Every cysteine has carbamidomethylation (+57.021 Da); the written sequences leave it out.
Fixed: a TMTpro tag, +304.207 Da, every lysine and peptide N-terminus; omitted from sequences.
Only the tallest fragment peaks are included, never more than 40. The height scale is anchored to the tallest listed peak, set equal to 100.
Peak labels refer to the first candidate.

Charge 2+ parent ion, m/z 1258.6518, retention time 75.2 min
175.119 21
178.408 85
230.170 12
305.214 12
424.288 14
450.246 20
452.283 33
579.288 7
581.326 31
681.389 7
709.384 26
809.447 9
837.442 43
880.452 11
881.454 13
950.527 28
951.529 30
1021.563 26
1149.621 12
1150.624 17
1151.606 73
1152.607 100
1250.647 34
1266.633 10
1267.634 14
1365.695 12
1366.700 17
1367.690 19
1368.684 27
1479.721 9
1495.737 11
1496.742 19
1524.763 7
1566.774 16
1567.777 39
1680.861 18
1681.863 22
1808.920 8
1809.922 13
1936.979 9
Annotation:
- y1, 175.119
- y3, 450.246
- y4, 579.288
- y7, 880.452
- y10, 1151.606
- y11, 1266.633
- y12, 1367.690
- y13, 1495.737
- y14, 1566.774
- b1, 452.283
- b2, 581.326
- b3, 709.384
- b4, 837.442
- b5, 950.527
- b6, 1021.563
- b7, 1149.621
- b9, 1365.695
- a1, 424.288
- a3, 681.389
- a4, 809.447
- cleaved tag, 305.214
- y7 isotope, 881.454
- b5 isotope, 951.529
- b7 isotope, 1150.624
- y10 isotope, 1152.607
- y11 isotope, 1267.634
- b9 isotope, 1366.700
- y12 isotope, 1368.684
- y13 isotope, 1496.742
Peptide: FEQQLAQTDGTLSTLEFQR [firm, 99%]
Modified residues: only the fixed ones; Molecular formula: C104[13C]7H175N27[15N]2O37; Calculated monoisotopic mass: 2515.2879 Da; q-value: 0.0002; Organism: Homo sapiens; Measured neutral mass: 2515.289 Da

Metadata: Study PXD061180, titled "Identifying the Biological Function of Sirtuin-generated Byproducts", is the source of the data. The sample was sourced from Homo sapiens. Recorded for this sample: strain: HCT116; material: cell lysate; extract: soluble fraction after 48-58 °C heat gradient; multiplexed treatments: water control, O-acetyl-ADP-ribose, ADP-ribose, nicotinamide, NAD, AMP (1 mM each). Proteins were subjected to digestion with trypsin. Instrument = Orbitrap Fusion Lumos; fragmentation = HCD.